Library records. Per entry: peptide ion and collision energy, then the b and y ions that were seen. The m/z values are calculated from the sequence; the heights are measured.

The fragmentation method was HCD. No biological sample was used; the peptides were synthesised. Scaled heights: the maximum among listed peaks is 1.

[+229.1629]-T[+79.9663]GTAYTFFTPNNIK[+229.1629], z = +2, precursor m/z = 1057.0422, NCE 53
<pre>
(376.276,1.00) "y(1)"
(411.184,0.14) "b(1)"
(468.206,0.04) "b(2)"
(489.360,0.21) "y(2)"
(603.403,0.07) "y(3)"
(814.498,0.09) "y(5)"
</pre>

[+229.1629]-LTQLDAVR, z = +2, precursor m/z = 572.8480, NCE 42
<pre>
(175.119,0.90) "y(1)"
(274.187,0.07) "y(2)"
(343.254,0.25) "b(1)"
(345.224,1.00) "y(3)"
(444.302,0.17) "b(2)"
(460.251,0.07) "y(4)"
(572.361,0.44) "b(3)"
(685.445,0.09) "b(4)"
(701.394,0.05) "y(6)"
(800.472,0.62) "b(5)"
(802.442,0.23) "y(7)"
(871.509,0.18) "b(6)"
</pre>

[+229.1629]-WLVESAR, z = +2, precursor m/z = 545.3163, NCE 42
<pre>
(175.119,1.00) "y(1)"
(246.156,0.11) "y(2)"
(333.188,0.52) "y(3)"
(416.250,0.58) "b(1)"
(462.231,0.09) "y(4)"
(529.334,0.69) "b(2)"
(561.299,0.14) "y(5)"
(628.402,0.38) "b(3)"
(674.383,0.23) "y(6)"
(757.445,0.26) "b(4)"
(844.477,0.11) "b(5)"
</pre>

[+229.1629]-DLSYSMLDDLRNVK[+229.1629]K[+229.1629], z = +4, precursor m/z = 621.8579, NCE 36
<pre>
(345.197,0.08) "b(1)"
(367.270,0.03) "y(2)++"
(368.254,0.02) "y(5)+++"
(376.276,0.20) "y(1)"
(405.948,1.00) "y(6)+++"
(416.805,0.03) "y(3)++"
(444.291,0.21) "y(7)+++"
(458.281,0.05) "b(2)"
(473.826,0.07) "y(4)++"
(482.633,0.02) "y(8)+++"
(520.328,0.02) "y(9)+++"
(545.313,0.09) "b(3)"
(564.008,0.01) "y(10)+++"
(593.018,0.03) "y(11)+++"
(608.419,0.08) "y(6)++"
(647.373,0.03) "y(12)+++"
(665.932,0.03) "y(7)++"
(676.383,0.02) "y(13)+++"
(708.377,0.05) "b(4)"
(714.078,0.04) "y(14)+++"
(723.446,0.04) "y(8)++"
(779.988,0.03) "y(9)++"
(795.409,0.09) "b(5)"
(845.508,0.03) "y(10)++"
(889.024,0.04) "y(11)++"
(926.449,0.04) "b(6)"
(970.556,0.02) "y(12)++"
(1014.072,0.01) "y(13)++"
(1039.533,0.01) "b(7)"
(1154.560,0.03) "b(8)"
(1269.587,0.09) "b(9)"
</pre>

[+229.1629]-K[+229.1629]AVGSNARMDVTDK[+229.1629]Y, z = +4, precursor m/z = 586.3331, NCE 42
<pre>
(182.081,0.28) "y(1)"
(294.218,0.36) "b(1)++"
(329.736,0.43) "b(2)++"
(379.270,0.23) "b(3)++"
(407.781,0.14) "b(4)++"
(414.928,0.19) "b(8)+++"
(451.297,0.20) "b(5)++"
(496.950,0.62) "b(10)+++"
(508.319,0.64) "b(6)++"
(539.339,1.00) "y(2)"
(543.837,0.37) "b(7)++"
(587.428,0.13) "b(1)"
(601.998,0.43) "b(13)+++"
(621.888,0.07) "b(8)++"
(654.366,0.31) "y(3)"
(664.348,0.05) "y(9)++"
(687.408,0.05) "b(9)++"
(744.922,0.27) "b(10)++"
(755.414,0.45) "y(4)"
(793.396,0.14) "y(12)++"
(854.482,0.35) "y(5)"
(878.448,0.14) "y(14)++"
(902.493,0.24) "b(13)++"
(969.509,0.09) "y(6)"
(1100.550,0.06) "y(7)"
</pre>

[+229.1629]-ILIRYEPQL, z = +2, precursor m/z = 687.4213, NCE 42
<pre>
(132.102,0.06) "y(1)"
(260.160,0.15) "y(2)"
(343.254,0.83) "b(1)"
(357.213,0.61) "y(3)"
(363.265,0.55) "b(4)++"
(444.797,0.09) "b(5)++"
(456.338,1.00) "b(2)"
(486.256,0.02) "y(4)"
(509.318,0.52) "b(6)++"
(557.845,0.16) "b(7)++"
(569.422,0.46) "b(3)"
(621.874,0.12) "b(8)++"
(725.523,0.04) "b(4)"
(805.420,0.09) "y(6)"
(888.587,0.02) "b(5)"
(918.504,0.18) "y(7)"
(1017.629,0.06) "b(6)"
(1031.588,0.24) "y(8)"
</pre>

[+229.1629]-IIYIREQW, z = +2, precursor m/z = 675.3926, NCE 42
<pre>
(205.097,0.15) "y(1)"
(343.254,0.65) "b(1)"
(444.797,0.14) "b(5)++"
(456.338,0.80) "b(2)"
(509.318,0.05) "b(6)++"
(573.348,0.05) "b(7)++"
(618.299,0.09) "y(4)"
(619.402,1.00) "b(3)"
(731.383,0.06) "y(5)"
(732.486,0.25) "b(4)"
(894.447,0.18) "y(6)"
</pre>

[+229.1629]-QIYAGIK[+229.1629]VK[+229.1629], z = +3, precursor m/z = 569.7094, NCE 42
<pre>
(358.229,1.00) "b(1)"
(376.276,0.53) "y(1)"
(416.805,0.10) "y(3)++"
(471.313,0.38) "b(2)"
(473.347,0.05) "y(4)++"
(475.344,0.27) "y(2)"
(501.857,0.13) "y(5)++"
(537.376,0.17) "y(6)++"
(616.892,0.12) "b(7)++"
(618.908,0.22) "y(7)++"
(634.376,0.19) "b(3)"
(666.426,0.03) "b(8)++"
(675.450,0.25) "y(8)++"
(705.413,0.12) "b(4)"
(762.435,0.16) "b(5)"
(832.602,0.07) "y(3)"
(875.519,0.09) "b(6)"
(945.686,0.02) "y(4)"
(1002.708,0.08) "y(5)"
(1073.745,0.06) "y(6)"
(1236.808,0.05) "y(7)"
(1349.892,0.02) "y(8)"
</pre>

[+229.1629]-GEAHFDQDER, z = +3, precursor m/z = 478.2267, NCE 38
<pre>
(175.119,0.39) "y(1)"
(287.192,0.06) "b(1)"
(304.162,0.68) "y(2)"
(312.669,0.35) "b(4)++"
(386.203,0.04) "b(5)++"
(416.234,0.58) "b(2)"
(419.188,0.05) "y(3)"
(443.716,0.21) "b(6)++"
(487.271,1.00) "b(3)"
(507.746,0.03) "b(7)++"
(509.223,0.02) "y(8)++"
(547.247,0.25) "y(4)"
(565.259,0.08) "b(8)++"
(624.330,0.20) "b(4)"
(629.781,0.02) "b(9)++"
(662.274,0.29) "y(5)"
(809.342,0.28) "y(6)"
(886.426,0.02) "b(6)"
</pre>

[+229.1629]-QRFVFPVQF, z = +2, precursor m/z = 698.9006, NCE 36
<pre>
(166.086,0.10) "y(1)"
(294.145,0.10) "y(2)"
(358.229,0.05) "b(1)"
(380.737,0.11) "b(4)++"
(454.271,0.42) "b(5)++"
(490.266,0.08) "y(4)"
(502.798,1.00) "b(6)++"
(514.330,0.06) "b(2)"
(552.332,0.43) "b(7)++"
(616.361,0.41) "b(8)++"
(637.334,0.04) "y(5)"
(661.398,0.05) "b(3)"
(760.467,0.15) "b(4)"
(907.535,0.44) "b(5)"
(1004.588,0.07) "b(6)"
(1039.572,0.03) "y(8)"
(1103.656,0.32) "b(7)"
(1231.715,0.03) "b(8)"
</pre>

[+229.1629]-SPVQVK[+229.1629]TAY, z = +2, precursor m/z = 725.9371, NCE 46
<pre>
(182.081,0.03) "y(1)"
(253.118,0.02) "y(2)"
(317.202,1.00) "b(1)"
(414.255,0.07) "b(2)"
(513.323,0.49) "b(3)"
(549.358,0.05) "b(6)++"
(599.882,0.02) "b(7)++"
(641.382,0.91) "b(4)"
(711.424,0.27) "y(4)"
(740.450,0.19) "b(5)"
(810.492,0.13) "y(5)"
(938.551,0.07) "y(6)"
(1037.619,0.03) "y(7)"
(1134.672,0.05) "y(8)"
</pre>

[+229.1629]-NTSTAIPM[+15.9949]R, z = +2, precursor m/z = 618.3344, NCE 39
<pre>
(175.119,0.62) "y(1)"
(344.213,0.25) "b(1)"
(445.261,0.12) "b(2)"
(633.341,0.25) "b(4)"
(704.378,1.00) "y(6)"
(817.462,0.75) "b(6)"
</pre>

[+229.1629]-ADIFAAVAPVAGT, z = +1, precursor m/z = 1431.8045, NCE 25
<pre>
(416.234,0.05) "b(2)"
(444.245,0.05) "y(5)"
(515.282,0.04) "y(6)"
(529.318,0.05) "b(3)"
(676.387,0.08) "b(4)"
(747.424,0.14) "b(5)"
(818.461,0.28) "b(6)"
(917.529,0.61) "b(7)"
(988.567,1.00) "b(8)"
(1085.619,0.01) "b(9)"
(1184.688,0.08) "b(10)"
(1255.725,0.09) "b(11)"
(1312.746,0.03) "b(12)"
</pre>